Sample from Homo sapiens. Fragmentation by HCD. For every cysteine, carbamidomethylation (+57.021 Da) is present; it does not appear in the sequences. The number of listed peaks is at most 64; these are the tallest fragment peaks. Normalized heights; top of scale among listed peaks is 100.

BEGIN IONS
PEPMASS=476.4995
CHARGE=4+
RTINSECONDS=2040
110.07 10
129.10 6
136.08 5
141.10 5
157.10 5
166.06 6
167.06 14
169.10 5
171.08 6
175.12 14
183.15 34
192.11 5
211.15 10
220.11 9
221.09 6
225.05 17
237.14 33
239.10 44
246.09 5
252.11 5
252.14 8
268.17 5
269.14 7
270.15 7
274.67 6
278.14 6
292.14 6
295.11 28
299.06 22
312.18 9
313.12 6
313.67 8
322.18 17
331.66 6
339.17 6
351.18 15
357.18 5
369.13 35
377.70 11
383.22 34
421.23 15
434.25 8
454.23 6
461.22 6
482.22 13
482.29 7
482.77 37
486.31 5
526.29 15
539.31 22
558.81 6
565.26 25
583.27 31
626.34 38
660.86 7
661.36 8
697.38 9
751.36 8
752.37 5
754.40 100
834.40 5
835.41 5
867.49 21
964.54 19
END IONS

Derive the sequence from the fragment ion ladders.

The neutral mass is 1901.969 Da for the 4+ precursor at m/z 476.4995.

Series: y; read from: C-terminus; start: water plus a proton (19.018):
y1 175.12: +156.10 = R
y2 312.18: +137.06 = H
y3 383.22: +71.04 = A
y4 482.29: +99.07 = V
y5 539.31: +57.02 = G
y6 626.34: +87.03 = S
y7 697.38: +71.04 = A
y8 754.40: +57.02 = G
y9 867.49: +113.09 = L/I
y10 964.54: +97.05 = P
From the last y ion to the intact peptide (MH+): 938.44 = a gap, left open

Reading the b ions from the N-terminus, with a proton (1.007) as the start:
b2 237.14: +236.13 = maybe H + V; order not shown
b3 351.18: +114.04 = N
b4 482.22: +131.04 = M
b5 583.27: +101.05 = T
b7 751.36: +168.09 = maybe A + P; order not shown

Across the two ladders, b 751.36 to the complement of y 964.54: 188.08 = maybe S + T; order not shown

So far the sequence reads <gap 236.13>NMT<gap 168.09><gap 188.08>PLGASGVAHR, with masses in place of the unread parts. Each L may be isoleucine.

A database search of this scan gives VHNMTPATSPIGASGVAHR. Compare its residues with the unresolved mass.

VH weighs 236.127, for the gap of 236.13.
PA weighs 168.090, for the gap of 168.09.
TS weighs 188.080, for the gap of 188.08.
Peptide mass: 1901.953 Da (calculated).

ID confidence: almost certain, 99%
Assigned peaks: 110.07 [imm H] | 129.10 [internal GV-CO] | 141.10 [internal PA-CO] | 157.10 [internal GV] | 169.10 [internal PA] | 175.12 [y(1)+] | 183.15 [internal PI-CO] | 192.11 [y(3)++] | 211.15 [internal PI] | 237.14 [b(2)+] | 246.09 [internal NM] | 252.11 [internal HN] | 252.14 [y(8)+++] | 268.17 [internal PIG] | 270.15 [internal TPA] | 292.14 [b(5)++] | 312.18 [y(2)+] | 313.67 [y(6)++] | 322.18 [y(10)+++] | 331.66 [b(6)-H2O++] | 351.18 [b(3)+] | 357.18 [internal PATS] | 377.70 [y(8)++] | 383.22 [y(3)+] | 434.25 [y(9)++] | 454.23 [internal PATSP] | 461.22 [b(9)-H2O++] | 482.22 [b(4)+] | 482.29 [y(4)+] | 482.77 [y(10)++] | 526.29 [y(11)++] | 539.31 [y(5)+] | 565.26 [b(5)-H2O+] | 583.27 [b(5)+] | 626.34 [y(6)+] | 660.86 [y(14)++] | 661.36 [y(14)++ 13C] | 697.38 [y(7)+] | 751.36 [b(7)+] | 752.37 [b(16)-NH3++] | 754.40 [y(8)+] | 834.40 [b(8)-H2O+] | 867.49 [y(9)+] | 964.54 [y(10)+]